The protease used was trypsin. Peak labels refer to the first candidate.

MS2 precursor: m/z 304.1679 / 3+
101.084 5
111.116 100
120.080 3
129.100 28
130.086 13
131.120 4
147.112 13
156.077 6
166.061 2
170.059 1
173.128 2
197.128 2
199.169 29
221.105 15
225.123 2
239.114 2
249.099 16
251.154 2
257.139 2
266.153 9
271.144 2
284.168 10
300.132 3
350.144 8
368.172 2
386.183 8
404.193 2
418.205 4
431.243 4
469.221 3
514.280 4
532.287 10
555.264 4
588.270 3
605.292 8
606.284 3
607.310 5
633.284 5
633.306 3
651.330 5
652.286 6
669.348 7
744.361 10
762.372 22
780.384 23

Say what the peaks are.
147.112 -> y1 +K | 284.168 -> y2 +H | 431.243 -> y3 +F | 532.287 -> y4 +T | 669.348 -> y5 +H | 130.086 -> y1-17 | 514.280 -> y4-18 | 651.330 -> y5-18 | 780.384 -> y6-17 | 225.123 -> b2-17 | 368.172 -> internal-HTF-18 | 386.183 -> internal-HTF | 120.080 -> imm. F

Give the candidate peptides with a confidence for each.
LQHTFHK [very strong, 99%]

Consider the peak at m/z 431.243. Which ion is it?
m/z 431.243 is identified as y3, representing the last 3 residues (FHK), charge 1+.

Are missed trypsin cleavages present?
It has none.

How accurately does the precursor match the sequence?
m/z calculated: 304.1680. Resulting error: -0.2 ppm.

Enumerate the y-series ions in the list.
y1, y2, y3, y4 and y5.